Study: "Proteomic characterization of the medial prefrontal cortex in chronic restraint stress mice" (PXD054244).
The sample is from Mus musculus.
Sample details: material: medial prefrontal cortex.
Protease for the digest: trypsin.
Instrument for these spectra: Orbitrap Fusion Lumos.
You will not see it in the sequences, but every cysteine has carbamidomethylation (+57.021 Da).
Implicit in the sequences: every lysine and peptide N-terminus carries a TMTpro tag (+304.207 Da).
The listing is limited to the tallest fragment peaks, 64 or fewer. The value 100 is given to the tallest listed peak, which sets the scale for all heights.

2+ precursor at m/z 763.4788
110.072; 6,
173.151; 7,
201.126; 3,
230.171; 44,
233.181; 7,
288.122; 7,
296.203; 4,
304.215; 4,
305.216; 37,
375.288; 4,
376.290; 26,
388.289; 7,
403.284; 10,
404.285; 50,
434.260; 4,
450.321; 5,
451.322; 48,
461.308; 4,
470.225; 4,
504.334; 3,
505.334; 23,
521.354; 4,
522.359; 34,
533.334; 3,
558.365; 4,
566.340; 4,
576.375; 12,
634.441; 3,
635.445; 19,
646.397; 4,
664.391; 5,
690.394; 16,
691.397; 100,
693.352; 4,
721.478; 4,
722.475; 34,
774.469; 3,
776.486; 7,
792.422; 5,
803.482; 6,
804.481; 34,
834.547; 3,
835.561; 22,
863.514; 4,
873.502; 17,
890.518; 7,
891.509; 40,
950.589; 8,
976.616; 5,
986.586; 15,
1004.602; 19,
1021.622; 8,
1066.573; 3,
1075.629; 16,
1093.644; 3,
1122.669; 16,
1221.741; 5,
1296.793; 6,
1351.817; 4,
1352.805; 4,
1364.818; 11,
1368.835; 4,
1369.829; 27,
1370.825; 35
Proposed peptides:
#1 VTADISLAK: 0.50
#2 VTADLSLAK: 0.50
The sequence fits with Ile and with Leu.
Marked peaks, taking the likeliest candidate: 451.322 [y1], 522.359 [y2], 635.445 [y3], 722.475 [y4], 835.561 [y5], 950.589 [y6], 1021.622 [y7], 1122.669 [y8], 404.285 [b1], 505.334 [b2], 576.375 [b3], 691.397 [b4], 804.481 [b5], 891.509 [b6], 1004.602 [b7], 1075.629 [b8], 558.365 [b3-H2O], 873.502 [b6-H2O], 986.586 [b7-H2O], 376.290 [a1], 776.486 [a5], 863.514 [a6], 201.126 [int IS], 288.122 [int TAD], 305.216 [cleaved tag]